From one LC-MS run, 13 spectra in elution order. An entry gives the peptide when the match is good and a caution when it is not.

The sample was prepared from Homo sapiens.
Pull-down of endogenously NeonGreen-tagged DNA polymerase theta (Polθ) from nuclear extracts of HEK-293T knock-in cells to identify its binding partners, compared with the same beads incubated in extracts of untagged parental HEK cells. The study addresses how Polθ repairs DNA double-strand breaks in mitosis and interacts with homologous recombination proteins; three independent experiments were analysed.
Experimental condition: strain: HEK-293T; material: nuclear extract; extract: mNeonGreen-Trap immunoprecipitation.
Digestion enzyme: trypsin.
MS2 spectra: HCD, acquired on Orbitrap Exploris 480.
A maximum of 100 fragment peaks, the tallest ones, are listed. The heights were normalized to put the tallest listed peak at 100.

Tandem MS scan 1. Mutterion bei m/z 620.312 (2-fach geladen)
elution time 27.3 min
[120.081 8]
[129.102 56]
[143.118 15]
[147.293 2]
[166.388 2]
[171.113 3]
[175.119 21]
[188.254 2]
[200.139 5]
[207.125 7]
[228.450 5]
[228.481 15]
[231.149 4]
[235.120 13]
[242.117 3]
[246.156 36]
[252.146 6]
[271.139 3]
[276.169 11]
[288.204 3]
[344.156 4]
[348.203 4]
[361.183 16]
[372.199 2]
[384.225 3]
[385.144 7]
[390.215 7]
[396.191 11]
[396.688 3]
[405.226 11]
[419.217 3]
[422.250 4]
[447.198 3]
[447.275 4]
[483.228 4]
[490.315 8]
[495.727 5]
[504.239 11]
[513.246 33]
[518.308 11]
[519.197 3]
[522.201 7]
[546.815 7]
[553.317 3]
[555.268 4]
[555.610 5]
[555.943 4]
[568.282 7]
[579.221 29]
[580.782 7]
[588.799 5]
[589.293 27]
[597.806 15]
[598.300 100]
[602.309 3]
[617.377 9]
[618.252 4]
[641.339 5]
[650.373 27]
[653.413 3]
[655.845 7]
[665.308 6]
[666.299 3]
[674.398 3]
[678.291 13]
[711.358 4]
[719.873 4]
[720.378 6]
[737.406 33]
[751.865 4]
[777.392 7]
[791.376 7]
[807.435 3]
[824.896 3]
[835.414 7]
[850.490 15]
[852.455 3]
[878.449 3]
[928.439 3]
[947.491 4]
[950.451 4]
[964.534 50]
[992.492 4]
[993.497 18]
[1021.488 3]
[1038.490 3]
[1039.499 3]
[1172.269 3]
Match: GIPHLVTHDAR and an aluminium ion in place of three protons (+23.958 Da), position not fixed by the fragments (40%)
Measured neutral mass: 1238.609 Da
Annotation: {"175.119": "y1", "246.156": "y2", "385.144": "y3", "522.201": "y4", "171.113": "b2", "405.226": "b4", "518.308": "b5", "617.377": "b6", "143.118": "a2", "490.315": "a5"}

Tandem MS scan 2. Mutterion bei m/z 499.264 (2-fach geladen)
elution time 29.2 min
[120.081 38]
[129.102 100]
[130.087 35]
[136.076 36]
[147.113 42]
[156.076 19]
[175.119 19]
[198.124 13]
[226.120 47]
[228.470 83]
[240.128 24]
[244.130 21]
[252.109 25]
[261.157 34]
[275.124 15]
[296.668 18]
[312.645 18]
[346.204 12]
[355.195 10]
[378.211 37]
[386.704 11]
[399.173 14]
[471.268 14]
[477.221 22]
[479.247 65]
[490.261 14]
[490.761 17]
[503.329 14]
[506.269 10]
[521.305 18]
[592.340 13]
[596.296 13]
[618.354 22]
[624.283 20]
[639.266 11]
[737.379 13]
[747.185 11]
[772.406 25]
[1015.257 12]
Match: PQNHFLNK (95%)
Intensity explained: 51%
Bonds covered: 5 of 7
Protein match: Cytoskeleton-associated protein 2-like (CKAP2L, Q8IYA6)
Residues: 427-434
Measured neutral mass: 996.513 Da
Annotation: {"147.113": "y1", "261.157": "y2", "521.305": "y4", "772.406": "y6", "386.704": "y6^2+", "226.120": "b2", "477.221": "b4", "624.283": "b5", "312.645": "b5^2+", "737.379": "b6", "129.102": "y1-H2O", "130.087": "y1-NH3", "244.130": "y2-NH3", "198.124": "a2", "596.296": "a5", "490.261": "parent-H2O^2+", "120.081": "immonium F", "490.761": "parent-H2O^2+ isotope"}

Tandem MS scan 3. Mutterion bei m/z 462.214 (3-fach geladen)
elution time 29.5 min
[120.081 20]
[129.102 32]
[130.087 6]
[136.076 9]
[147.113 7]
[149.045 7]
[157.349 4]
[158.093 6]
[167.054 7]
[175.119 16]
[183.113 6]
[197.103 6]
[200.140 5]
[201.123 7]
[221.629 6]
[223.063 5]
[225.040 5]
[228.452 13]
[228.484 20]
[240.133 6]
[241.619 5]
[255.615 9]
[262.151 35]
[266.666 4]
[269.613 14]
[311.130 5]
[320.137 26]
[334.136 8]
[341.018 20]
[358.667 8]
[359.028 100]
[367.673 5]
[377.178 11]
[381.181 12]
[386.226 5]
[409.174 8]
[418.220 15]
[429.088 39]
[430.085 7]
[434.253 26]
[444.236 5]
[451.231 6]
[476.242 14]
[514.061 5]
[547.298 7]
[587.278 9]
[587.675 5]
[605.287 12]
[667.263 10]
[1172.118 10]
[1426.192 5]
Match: VREEEIEVDSR plus an aluminium ion in place of three protons (+23.958 Da), site not determined (90%)
Protein match: Nucleolar and coiled-body phosphoprotein 1 (NOLC1, Q14978)
Residues: 628-638
Measured neutral mass: 1383.620 Da
Annotation: {"175.119": "y1", "262.151": "y2", "377.178": "y3", "476.242": "y4", "605.287": "y5", "409.174": "b3", "269.613": "b4^2+", "667.263": "b5", "334.136": "b5^2+", "158.093": "y1-NH3", "587.278": "y5-H2O", "120.081": "b2-NH3^2+", "381.181": "a3"}

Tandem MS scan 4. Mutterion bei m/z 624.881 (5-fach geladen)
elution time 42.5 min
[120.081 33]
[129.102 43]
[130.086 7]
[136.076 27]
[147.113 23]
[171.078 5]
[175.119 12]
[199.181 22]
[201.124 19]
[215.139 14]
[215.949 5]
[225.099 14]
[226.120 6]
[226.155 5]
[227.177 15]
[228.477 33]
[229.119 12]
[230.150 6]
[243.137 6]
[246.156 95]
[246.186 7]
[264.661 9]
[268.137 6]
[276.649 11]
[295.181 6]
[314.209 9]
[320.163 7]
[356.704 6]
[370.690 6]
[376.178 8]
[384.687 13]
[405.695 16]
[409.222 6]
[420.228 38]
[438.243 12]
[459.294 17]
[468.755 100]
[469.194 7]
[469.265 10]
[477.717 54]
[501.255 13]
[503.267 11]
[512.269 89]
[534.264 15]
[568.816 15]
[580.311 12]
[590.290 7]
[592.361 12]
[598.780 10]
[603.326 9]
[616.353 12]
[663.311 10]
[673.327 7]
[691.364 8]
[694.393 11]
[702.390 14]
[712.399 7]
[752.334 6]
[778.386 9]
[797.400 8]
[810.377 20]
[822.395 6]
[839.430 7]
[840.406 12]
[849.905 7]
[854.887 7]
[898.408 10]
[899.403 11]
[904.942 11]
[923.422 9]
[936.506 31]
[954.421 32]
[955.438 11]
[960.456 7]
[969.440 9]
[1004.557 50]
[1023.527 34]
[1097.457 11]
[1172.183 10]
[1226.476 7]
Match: KTAHNSEADLEESFNEHELEPSS[Phospho]PKSK (90%); or KTAHNSEADLEESFNEHELEPS[Phospho]SPKSK (5%)
The doubt is over which residue is modified.
Intensity explained: 31%
Bonds covered: 13 of 26
Protein match: PHD finger protein 6 (PHF6, Q8IWS0)
Residues: 133-159
Measured neutral mass: 3119.369 Da
Annotation (top candidate): {"147.113": "y1", "459.294": "y4", "810.377": "y7", "405.695": "y7^2+", "854.887": "y14^2+", "898.408": "y15^2+", "230.150": "b2", "438.243": "b4", "276.649": "b5^2+", "320.163": "b6^2+", "384.687": "b7^2+", "954.421": "b9", "477.717": "b9^2+", "534.264": "b10^2+", "598.780": "b11^2+", "663.311": "b12^2+", "129.102": "y1-H2O", "130.086": "y1-NH3", "264.661": "y5-H3PO4^2+", "712.399": "y7-H3PO4", "356.704": "y7-H3PO4^2+", "420.228": "b4-H2O", "268.137": "b5-NH3^2+", "376.178": "b7-NH3^2+", "120.081": "immonium F"}

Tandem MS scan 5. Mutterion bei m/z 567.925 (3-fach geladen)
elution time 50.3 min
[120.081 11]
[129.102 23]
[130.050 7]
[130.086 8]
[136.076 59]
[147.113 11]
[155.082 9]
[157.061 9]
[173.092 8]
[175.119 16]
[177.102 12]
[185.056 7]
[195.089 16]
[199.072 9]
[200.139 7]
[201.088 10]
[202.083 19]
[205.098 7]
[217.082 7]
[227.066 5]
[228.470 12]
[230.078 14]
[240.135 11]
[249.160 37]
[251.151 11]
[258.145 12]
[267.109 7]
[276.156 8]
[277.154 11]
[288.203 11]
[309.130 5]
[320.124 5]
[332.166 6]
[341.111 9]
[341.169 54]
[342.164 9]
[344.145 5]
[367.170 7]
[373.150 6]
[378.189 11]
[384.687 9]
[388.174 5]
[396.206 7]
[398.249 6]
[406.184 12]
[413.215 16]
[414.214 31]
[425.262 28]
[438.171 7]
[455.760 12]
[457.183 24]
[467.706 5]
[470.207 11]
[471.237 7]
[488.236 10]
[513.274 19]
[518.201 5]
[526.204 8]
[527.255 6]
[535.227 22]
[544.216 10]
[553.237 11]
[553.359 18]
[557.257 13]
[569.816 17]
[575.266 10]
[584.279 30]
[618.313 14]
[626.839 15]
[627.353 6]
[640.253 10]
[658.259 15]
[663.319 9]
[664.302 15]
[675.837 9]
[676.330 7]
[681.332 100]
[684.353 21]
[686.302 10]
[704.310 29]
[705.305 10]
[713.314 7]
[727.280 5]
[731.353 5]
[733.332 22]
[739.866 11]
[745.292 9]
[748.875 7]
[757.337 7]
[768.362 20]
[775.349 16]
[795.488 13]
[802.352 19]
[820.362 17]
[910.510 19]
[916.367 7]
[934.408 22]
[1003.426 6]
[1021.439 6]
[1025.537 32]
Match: not identified
Measured neutral mass: 1700.753 Da

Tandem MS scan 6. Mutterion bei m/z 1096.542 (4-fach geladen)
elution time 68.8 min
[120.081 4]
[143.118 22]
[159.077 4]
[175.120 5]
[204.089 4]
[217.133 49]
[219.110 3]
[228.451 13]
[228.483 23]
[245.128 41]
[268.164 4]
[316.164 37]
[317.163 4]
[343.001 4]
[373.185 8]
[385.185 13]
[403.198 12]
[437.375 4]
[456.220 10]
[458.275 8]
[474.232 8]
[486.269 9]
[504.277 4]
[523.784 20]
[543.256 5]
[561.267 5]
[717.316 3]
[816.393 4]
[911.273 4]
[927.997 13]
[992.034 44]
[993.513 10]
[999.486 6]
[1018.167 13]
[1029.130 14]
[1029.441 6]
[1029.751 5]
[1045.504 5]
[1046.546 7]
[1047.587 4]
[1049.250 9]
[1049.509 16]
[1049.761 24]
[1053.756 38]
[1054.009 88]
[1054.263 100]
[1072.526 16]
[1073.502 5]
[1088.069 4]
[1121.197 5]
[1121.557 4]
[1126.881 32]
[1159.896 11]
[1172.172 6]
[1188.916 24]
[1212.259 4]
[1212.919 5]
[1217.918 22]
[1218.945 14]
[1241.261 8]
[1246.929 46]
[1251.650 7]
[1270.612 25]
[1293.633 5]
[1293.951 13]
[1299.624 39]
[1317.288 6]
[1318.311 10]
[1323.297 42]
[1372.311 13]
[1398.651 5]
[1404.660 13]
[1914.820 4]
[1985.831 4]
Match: GIPFASASSSVYYGSYSRPYGSDKPWPSLLDKEREESLR with an M+1 precursor (99%)
Intensity explained: 66%
Bonds covered: 20 of 38
Protein match: NF-kappa-B-activating protein (NKAP, Q8N5F7)
Residues: 89-127
Measured neutral mass: 4382.139 Da (M+1 peak)
Annotation: {"175.120": "y1", "504.277": "y4", "317.163": "y5^2+", "1046.546": "y8", "523.784": "y8^2+", "927.997": "y15^2+", "992.034": "y16^2+", "1121.557": "y19^2+", "1251.650": "y21^2+", "1018.167": "y26^3+", "1072.526": "y27^3+", "1126.881": "y28^3+", "1159.896": "y29^3+", "1188.916": "y30^3+", "1217.918": "y31^3+", "1246.929": "y32^3+", "1270.612": "y33^3+", "1299.624": "y34^3+", "1323.297": "y35^3+", "1372.311": "y36^3+", "1404.660": "y37^3+", "1053.756": "y37^4+", "268.164": "b3", "486.269": "b5", "1293.633": "b35^3+", "143.118": "a2", "458.275": "a5", "316.164": "int PFA", "403.198": "int PFAS", "474.232": "int PFASA", "561.267": "int PFASAS", "120.081": "immonium F", "1054.009": "y37^4+ isotope", "1054.263": "y37^4+ 2nd isotope"}

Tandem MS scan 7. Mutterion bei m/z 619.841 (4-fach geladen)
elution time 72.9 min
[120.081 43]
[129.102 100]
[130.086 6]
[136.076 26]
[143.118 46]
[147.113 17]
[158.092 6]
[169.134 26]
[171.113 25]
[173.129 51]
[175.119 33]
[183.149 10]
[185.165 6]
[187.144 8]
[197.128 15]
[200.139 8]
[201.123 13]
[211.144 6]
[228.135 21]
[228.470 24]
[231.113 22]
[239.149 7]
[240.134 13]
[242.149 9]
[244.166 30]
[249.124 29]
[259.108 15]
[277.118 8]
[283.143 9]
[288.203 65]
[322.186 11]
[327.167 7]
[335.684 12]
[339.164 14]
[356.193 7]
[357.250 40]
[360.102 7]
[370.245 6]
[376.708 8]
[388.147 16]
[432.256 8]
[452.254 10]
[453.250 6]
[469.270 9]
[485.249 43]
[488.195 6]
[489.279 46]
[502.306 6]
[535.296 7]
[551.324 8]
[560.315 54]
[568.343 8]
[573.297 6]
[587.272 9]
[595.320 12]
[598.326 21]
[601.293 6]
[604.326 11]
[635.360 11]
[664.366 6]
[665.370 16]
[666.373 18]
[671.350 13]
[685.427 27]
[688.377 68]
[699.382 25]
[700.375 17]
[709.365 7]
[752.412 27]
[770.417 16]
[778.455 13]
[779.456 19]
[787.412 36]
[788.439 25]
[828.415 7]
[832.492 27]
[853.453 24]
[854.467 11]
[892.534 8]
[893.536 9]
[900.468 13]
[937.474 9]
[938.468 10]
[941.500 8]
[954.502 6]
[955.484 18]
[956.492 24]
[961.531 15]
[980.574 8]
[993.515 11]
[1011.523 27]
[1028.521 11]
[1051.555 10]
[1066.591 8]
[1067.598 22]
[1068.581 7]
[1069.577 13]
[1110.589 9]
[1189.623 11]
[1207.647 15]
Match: SLKDEDVLQKLPVGTT[Dehydrated]ATLYFR (80%); or SLKDEDVLQKLPVGT[Dehydrated]TATLYFR (5%)
The doubt is over which residue is modified.
Protein match: Very-long-chain enoyl-CoA reductase (TECR, Q9NZ01)
Residues: 58-79
Measured neutral mass: 2475.335 Da
Annotation (top candidate): {"175.119": "y1", "322.186": "y2", "485.249": "y3", "598.326": "y4", "699.382": "y5", "770.417": "y6", "853.453": "y7", "954.502": "y8", "1011.523": "y9", "1110.589": "y10", "1207.647": "y11", "604.326": "y11^2+", "201.123": "b2", "900.468": "b8", "1028.521": "b9", "635.360": "b11^2+", "489.279": "b13^3+", "158.092": "y1-NH3", "752.412": "y6-H2O", "376.708": "y6-H2O^2+", "937.474": "y8-NH3", "993.515": "y9-H2O", "1189.623": "y11-H2O", "595.320": "y11-H2O^2+", "1069.577": "b20-NH3^2+", "173.129": "a2", "360.102": "int DED", "370.245": "int LQK", "488.195": "int KDED", "120.081": "immonium F", "136.076": "immonium Y"}

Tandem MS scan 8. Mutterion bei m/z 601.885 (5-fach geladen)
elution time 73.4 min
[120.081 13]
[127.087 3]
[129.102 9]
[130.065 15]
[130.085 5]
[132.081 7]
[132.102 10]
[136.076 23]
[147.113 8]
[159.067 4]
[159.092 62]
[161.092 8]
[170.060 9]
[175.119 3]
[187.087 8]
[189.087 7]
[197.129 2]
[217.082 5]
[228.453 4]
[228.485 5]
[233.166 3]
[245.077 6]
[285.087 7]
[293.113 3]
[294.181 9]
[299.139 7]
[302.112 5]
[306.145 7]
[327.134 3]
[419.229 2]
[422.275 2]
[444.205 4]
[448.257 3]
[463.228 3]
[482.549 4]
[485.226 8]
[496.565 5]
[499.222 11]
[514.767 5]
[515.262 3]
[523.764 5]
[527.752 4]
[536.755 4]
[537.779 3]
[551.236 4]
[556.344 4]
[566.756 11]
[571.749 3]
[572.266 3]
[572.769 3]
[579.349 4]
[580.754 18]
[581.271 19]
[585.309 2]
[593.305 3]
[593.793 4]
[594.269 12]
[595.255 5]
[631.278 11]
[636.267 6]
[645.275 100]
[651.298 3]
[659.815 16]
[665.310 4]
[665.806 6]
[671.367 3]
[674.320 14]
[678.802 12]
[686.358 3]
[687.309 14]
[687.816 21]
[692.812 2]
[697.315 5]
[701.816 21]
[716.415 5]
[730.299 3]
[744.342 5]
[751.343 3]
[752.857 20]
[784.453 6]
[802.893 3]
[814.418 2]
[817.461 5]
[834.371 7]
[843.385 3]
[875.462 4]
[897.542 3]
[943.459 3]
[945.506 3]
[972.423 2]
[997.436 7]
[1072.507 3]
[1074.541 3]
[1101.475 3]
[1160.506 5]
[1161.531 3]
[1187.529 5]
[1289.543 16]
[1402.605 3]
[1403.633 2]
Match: none found
Measured neutral mass: 3004.389 Da

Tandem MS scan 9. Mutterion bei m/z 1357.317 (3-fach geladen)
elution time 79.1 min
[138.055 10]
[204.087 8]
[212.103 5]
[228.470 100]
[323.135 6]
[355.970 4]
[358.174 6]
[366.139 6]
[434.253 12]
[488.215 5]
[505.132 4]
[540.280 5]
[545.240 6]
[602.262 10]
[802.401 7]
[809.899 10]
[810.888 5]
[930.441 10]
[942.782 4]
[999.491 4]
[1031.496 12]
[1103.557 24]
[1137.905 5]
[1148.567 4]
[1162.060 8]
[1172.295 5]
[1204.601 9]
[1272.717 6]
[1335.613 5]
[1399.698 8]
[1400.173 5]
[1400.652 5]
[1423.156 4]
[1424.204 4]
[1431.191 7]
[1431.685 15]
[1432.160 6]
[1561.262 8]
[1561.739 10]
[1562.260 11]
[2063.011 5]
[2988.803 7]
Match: QTQFGGLNTPYPGGLNTPYPGGMTPGLM[Oxidation]TPGTGELDMRK with an M+2 precursor (45%); or QTQFGGLNTPYPGGLNTPYPGGM[Oxidation]TPGLMTPGTGELDMRK with an M+2 precursor (5%)
The doubt is over which residue is modified.
Measured neutral mass: 4068.929 Da (M+2 peak)
Annotation (top candidate): {"434.253": "y3", "1103.557": "y10", "1204.601": "y11", "809.899": "y15^2+", "1031.496": "y20^2+", "1431.191": "y28^2+", "1561.262": "y30^2+", "358.174": "b3", "999.491": "y20-CH4SO^2+", "212.103": "b2-H2O", "488.215": "b4-NH3", "545.240": "b5-NH3", "602.262": "b6-NH3", "930.441": "b9-NH3", "1400.652": "b14-H2O", "540.280": "int PGGLNT", "1431.685": "y28^2+ isotope"}

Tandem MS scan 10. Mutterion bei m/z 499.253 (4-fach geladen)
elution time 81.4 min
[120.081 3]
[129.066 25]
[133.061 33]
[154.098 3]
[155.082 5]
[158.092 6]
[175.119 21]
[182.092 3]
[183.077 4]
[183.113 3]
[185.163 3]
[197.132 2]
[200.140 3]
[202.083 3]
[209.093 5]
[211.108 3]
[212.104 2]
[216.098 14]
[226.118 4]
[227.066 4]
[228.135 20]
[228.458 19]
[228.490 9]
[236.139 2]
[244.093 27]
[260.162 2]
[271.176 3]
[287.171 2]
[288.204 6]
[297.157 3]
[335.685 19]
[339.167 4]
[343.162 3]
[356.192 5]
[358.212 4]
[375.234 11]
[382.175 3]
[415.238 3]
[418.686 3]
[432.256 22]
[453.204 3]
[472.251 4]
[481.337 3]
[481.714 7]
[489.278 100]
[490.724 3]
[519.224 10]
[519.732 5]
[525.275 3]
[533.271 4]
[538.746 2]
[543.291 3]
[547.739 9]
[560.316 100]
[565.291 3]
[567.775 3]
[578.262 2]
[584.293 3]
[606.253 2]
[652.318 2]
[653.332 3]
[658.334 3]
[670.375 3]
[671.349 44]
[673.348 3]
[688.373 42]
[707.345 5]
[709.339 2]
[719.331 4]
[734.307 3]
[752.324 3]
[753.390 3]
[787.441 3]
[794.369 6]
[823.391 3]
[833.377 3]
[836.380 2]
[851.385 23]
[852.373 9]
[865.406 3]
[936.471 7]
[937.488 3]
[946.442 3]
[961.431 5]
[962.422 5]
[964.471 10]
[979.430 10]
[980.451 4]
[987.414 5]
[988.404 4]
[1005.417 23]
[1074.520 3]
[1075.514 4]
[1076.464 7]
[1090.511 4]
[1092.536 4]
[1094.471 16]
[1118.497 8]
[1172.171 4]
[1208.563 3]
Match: AGHPPSDGQQRATQQGSLR with an M+3 precursor (90%)
Intensity explained: 35%
Bonds covered: 8 of 18
Protein match: AF4/FMR2 family member 3 (AFF3, P51826)
Residues: 151-169
Measured neutral mass: 1992.983 Da (M+3 peak)
Annotation: {"175.119": "y1", "288.204": "y2", "375.234": "y3", "432.256": "y4", "560.316": "y5", "688.373": "y6", "129.066": "b2", "182.092": "b4^2+", "652.318": "b13^2+", "158.092": "y1-NH3", "271.176": "y2-NH3", "358.212": "y3-NH3", "543.291": "y5-NH3", "671.349": "y6-NH3", "335.685": "y6-H2O^2+"}

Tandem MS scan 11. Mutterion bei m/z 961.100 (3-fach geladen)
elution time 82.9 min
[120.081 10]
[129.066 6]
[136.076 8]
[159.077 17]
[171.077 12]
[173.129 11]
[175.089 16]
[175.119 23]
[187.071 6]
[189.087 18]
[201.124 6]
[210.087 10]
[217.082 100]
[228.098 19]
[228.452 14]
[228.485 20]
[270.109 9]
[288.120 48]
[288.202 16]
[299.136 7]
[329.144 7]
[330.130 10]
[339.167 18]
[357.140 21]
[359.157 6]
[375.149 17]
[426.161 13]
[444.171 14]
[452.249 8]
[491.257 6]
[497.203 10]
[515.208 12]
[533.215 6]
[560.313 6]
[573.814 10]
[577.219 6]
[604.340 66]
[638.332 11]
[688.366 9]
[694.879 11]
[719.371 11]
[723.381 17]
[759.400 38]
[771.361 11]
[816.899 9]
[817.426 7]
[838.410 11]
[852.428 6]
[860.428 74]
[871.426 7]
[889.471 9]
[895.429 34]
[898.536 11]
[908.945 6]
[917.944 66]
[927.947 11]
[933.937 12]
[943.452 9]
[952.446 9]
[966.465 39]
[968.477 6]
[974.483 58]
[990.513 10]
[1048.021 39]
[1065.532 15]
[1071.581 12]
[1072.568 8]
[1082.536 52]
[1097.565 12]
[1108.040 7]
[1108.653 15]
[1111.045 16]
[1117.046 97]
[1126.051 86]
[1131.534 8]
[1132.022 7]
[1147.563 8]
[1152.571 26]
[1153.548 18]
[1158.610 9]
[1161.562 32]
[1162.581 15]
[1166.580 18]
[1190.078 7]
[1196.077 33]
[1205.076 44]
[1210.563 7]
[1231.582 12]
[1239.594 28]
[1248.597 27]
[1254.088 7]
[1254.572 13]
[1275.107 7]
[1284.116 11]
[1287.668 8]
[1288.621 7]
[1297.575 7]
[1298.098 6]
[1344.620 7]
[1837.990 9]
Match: TDASSASS[Phospho]FLDSDELERTGIDLGTTGR (95%)
Intensity explained: 54%
Bonds covered: 21 of 26
Protein match: RNA-binding protein 39 (RBM39, Q14498)
Residues: 330-356
Measured neutral mass: 2880.278 Da
Annotation: {"175.119": "y1", "491.257": "y5", "604.340": "y6", "719.371": "y7", "889.471": "y9", "990.513": "y10", "573.814": "y11^2+", "638.332": "y12^2+", "694.879": "y13^2+", "759.400": "y14^2+", "816.899": "y15^2+", "860.428": "y16^2+", "917.944": "y17^2+", "974.483": "y18^2+", "1048.021": "y19^2+", "1131.534": "y20^2+", "1210.563": "y22^2+", "1254.088": "y23^2+", "1297.575": "y24^2+", "217.082": "b2", "288.120": "b3", "375.149": "b4", "533.215": "b6", "908.945": "y17-H2O^2+", "1082.536": "y20-H3PO4^2+", "1126.051": "y21-H3PO4^2+", "1161.562": "y22-H3PO4^2+", "1205.076": "y23-H3PO4^2+", "1248.597": "y24-H3PO4^2+", "1284.116": "y25-H3PO4^2+", "270.109": "b3-H2O", "357.140": "b4-H2O", "444.171": "b5-H2O", "515.208": "b6-H2O", "189.087": "a2", "159.077": "int AS", "187.071": "int DA", "120.081": "immonium F"}

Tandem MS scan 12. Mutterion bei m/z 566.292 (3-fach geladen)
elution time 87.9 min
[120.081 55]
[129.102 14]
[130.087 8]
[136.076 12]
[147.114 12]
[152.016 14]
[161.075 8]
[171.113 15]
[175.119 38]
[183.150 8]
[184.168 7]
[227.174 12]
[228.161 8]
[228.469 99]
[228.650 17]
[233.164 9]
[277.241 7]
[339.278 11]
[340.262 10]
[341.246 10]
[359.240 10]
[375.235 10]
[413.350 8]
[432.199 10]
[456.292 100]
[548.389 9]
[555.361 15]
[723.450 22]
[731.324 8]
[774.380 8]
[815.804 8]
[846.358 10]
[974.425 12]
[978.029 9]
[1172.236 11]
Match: LGLEFFDQPAVPLAR with an aluminium ion in place of three protons (+23.958 Da) (unlocalised) (90%)
Protein match: DNA-3-methyladenine glycosylase (MPG, P29372)
Residues: 86-100
Measured neutral mass: 1695.854 Da
Annotation: {"175.119": "y1", "359.240": "y3", "456.292": "y4", "228.650": "y4^2+", "555.361": "y5", "723.450": "y7", "171.113": "b2", "846.358": "b7", "974.425": "b8", "120.081": "immonium F"}

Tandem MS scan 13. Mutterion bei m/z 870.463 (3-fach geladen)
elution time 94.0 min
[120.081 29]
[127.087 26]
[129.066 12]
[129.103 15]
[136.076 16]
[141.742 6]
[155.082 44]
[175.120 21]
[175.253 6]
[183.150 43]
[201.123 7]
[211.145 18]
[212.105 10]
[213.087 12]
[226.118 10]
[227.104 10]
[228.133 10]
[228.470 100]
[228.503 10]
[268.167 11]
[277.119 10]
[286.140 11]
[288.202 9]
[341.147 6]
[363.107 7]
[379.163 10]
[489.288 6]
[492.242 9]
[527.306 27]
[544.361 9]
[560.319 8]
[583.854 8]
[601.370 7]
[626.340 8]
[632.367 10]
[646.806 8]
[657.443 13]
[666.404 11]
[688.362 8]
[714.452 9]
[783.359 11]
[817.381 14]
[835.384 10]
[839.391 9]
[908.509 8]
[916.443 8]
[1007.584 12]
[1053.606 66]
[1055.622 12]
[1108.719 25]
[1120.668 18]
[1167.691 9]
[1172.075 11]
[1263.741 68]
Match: FEEATGSIPDPSLPLPNQLEIALR with an M+2 precursor (90%)
Intensity explained: 32%
Bonds covered: 9 of 23
Protein match: Centrosomal protein of 290 kDa (CEP290, O15078)
Residues: 1435-1458
Measured neutral mass: 2608.367 Da (M+2 peak)
Annotation: {"175.120": "y1", "288.202": "y2", "601.370": "y5", "714.452": "y6", "1053.606": "y9", "527.306": "y9^2+", "583.854": "y10^2+", "1263.741": "y11", "632.367": "y11^2+", "277.119": "b2", "835.384": "b8", "817.381": "b8-H2O", "120.081": "immonium F"}